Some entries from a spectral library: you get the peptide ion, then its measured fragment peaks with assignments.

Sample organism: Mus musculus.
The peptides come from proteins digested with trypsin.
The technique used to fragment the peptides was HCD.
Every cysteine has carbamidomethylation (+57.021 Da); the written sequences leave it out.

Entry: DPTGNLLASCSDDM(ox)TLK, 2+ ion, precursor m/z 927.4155
129.103 (6) y_1-H2O / 147.113 (8) y_1 / 159.092 (11) / 171.113 (5) internal PT-CO / 172.072 (5) internal GN /
183.115 (8) / 185.092 (25) a_2 / 199.108 (5) internal PT / 200.138 (10) internal NL-CO / 213.087 (22) b_2 /
228.135 (6) internal NL / 260.197 (6) y_2 / 273.121 (11) internal TGN / 278.114 (6) / 285.156 (10) internal GNL /
296.124 (13) b_3-H2O / 314.135 (19) b_3 / 353.146 (17) b_4-H2O / 361.246 (9) y_3 / 370.173 (16) internal PTGN /
371.161 (10) / 423.150 (5) / 440.175 (14) / 444.282 (9) y_4-CH4SO / 466.229 (7) /
467.182 (10) / 468.173 (33) b_5-NH3 / 483.257 (19) internal PTGNL / 485.198 (49) b_5 / 508.281 (15) y_4 /
553.260 (20) / 559.308 (9) y_5-CH4SO / 570.286 (24) a_6 / 579.309 (5) / 580.273 (9) b_6-H2O /
581.253 (24) b_6-NH3 / 596.337 (5) internal PTGNLL / 598.283 (77) b_6 / 623.304 (15) y_5 / 666.343 (13) /
694.339 (15) b_7-NH3 / 711.368 (35) b_7 / 738.332 (6) y_6 / 761.370 (9) y_7-CH4SO / 765.382 (14) b_8-NH3 /
782.402 (14) b_8 / 825.361 (16) y_7 / 921.402 (15) y_8-CH4SO / 985.399 (21) y_8 / 1008.431 (43) y_9-CH4SO /
1061.456 (7) / 1072.428 (66) y_9 / 1079.466 (71) y_10-CH4SO / 1125.461 (10) y_10-H2O / 1143.464 (100) y_10 /
1192.551 (47) y_11-CH4SO / 1238.537 (7) y_11-H2O / 1256.548 (68) y_11 / 1305.632 (13) y_12-CH4SO / 1369.637 (17) y_12 /
1419.686 (8) y_13-CH4SO / 1476.706 (11) y_14-CH4SO / 1483.674 (9) y_13 / 1540.695 (12) y_14
Confidence: 0.99